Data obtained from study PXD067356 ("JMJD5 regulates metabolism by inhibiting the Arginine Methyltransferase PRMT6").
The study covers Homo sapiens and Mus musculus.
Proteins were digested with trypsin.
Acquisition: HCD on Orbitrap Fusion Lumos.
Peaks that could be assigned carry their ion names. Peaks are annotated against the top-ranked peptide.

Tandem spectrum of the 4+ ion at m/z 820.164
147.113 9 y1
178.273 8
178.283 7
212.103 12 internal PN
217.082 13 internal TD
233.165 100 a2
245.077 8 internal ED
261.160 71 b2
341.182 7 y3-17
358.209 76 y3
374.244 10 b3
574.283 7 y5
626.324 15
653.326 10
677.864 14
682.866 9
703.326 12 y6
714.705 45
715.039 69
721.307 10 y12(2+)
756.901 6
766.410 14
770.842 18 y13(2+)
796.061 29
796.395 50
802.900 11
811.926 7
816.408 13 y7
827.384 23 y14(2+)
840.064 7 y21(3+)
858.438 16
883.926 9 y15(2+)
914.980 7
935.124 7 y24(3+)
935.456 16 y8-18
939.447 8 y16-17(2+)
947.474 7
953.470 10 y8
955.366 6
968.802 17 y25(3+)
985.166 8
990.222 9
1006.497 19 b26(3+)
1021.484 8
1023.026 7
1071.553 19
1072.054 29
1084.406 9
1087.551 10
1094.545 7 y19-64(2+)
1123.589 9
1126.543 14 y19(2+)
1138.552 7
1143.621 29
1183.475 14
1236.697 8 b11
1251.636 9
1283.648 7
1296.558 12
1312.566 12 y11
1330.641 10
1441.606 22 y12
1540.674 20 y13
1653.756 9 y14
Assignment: LFLTATLHEPIM(ox)QLLVEDEDHLETDPNK
ID confidence: 0.99
Mods: oxidation on M12
Calculated mass: 3276.6224 Da
Explained intensity: 52%
Cleavages seen: 18 of 27
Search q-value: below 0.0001
Measured neutral mass: 3276.627 Da